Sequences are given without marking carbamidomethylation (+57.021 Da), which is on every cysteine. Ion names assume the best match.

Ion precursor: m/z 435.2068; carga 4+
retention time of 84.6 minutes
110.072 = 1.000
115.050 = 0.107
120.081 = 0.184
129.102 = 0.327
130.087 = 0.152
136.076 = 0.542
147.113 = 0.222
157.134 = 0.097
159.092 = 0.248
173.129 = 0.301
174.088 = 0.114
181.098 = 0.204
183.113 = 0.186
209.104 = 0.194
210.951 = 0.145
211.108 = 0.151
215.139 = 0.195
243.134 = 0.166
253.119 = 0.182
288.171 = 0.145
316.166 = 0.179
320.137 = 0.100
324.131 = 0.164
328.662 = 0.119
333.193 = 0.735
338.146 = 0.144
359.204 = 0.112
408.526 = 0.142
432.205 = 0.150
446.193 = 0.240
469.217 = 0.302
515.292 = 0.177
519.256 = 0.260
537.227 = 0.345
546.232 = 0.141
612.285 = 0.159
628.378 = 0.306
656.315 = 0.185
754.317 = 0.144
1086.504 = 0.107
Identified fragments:
- y1 +K, 147.11
- y2 +W, 333.19
- y4 +AD, 519.26
- y5 +H, 656.32
- y5^2, 328.66
- y9, 1086.50
- y10^2 +H, 612.29
- y10^3, 408.53
- y11^3 +A, 432.21
- y1-H2O, 129.10
- y1-NH3, 130.09
- y2-NH3, 316.17
- a2, 174.09
- internal-AH, 209.10
- internal-IE-CO, 215.14
- internal-IE, 243.13
- internal-EAH-H2O, 320.14
- internal-HAD, 324.13
- internal-EAH, 338.15
- imm(H), 110.07
- imm(W), 159.09
Peptide call: NSIEAHMEAVHADWK - 99%
PTMs: none
Calculated mass: 1736.7941 Da
Error: +2.3 ppm
Intensity explained: 56%
Order not shown by the fragments: N1-E4, M7-V10, A12-D13

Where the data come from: Material from Homo sapiens was analysed. The sample: material: stimulated saliva; extract: LysC and trypsin digest; method: nano-LC C18 reversed phase, Q Exactive HF, top12 DDA HCD. Enzymatic digestion was performed using trypsin. Fragmentation = HCD.